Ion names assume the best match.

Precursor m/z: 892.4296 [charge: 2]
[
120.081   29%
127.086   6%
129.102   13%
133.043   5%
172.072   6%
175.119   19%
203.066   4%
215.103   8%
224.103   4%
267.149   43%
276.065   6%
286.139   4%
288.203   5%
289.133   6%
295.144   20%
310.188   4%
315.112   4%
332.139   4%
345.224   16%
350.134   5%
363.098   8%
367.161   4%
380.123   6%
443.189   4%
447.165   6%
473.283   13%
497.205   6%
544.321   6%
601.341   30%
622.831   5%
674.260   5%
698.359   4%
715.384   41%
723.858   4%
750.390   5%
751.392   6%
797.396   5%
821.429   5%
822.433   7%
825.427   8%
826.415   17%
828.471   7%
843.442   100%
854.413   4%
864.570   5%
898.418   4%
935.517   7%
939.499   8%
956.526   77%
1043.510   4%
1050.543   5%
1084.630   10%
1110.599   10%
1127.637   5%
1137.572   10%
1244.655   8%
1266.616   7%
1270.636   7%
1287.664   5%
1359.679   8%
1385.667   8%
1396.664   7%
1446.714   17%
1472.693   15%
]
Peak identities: 120.081 = imm(F), 133.043 = imm(C(cam)), 172.072 = int(NG), 175.119 = y(1)+, 203.066 = int(SD), 276.065 = int(DC[Carbamidomethyl]), 288.203 = y(2)+, 289.133 = int(C[Carbamidomethyl]K), 345.224 = y(3)+, 350.134 = int(FSD), 363.098 = int(SDC[Carbamidomethyl]), 473.283 = y(4)+, 544.321 = y(5)+, 601.341 = y(6)+, 622.831 = y(11)++, 698.359 = y(7)-NH3+, 715.384 = y(7)+, 723.858 = y(13)++, 797.396 = y(14)++, 826.415 = y(8)-NH3+, 843.442 = y(8)+, 939.499 = y(9)-NH3+, 956.526 = y(9)+, 1084.630 = y(10)+, 1244.655 = y(11)+, 1359.679 = y(12)+, 1446.714 = y(13)+
Peptide call: [Carbamyl]-FFSDC[Carbamidomethyl]KIQNGAQGIR
Posterior probability: 99%
Calculated mass: 1782.8472 Da; Precursor mass error: -1.4 ppm; Protein: Heterogeneous nuclear ribonucleoprotein H (HNRNPH1, P31943); Position in protein: 30-44; Residues whose order the peaks leave open: none

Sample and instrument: The sample was prepared from Homo sapiens. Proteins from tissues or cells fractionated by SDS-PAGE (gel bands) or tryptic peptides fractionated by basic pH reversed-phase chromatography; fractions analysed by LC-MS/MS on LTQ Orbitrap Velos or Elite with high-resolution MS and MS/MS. Sample details: clinical group: histologically normal; time: fetal; material: ovary; extract: basic reversed-phase peptide fractionation; method: basic reversed-phase fractionation, LTQ Orbitrap Elite; fraction: 18. Peptides were produced with trypsin as the protease. The data were collected using HCD fragmentation.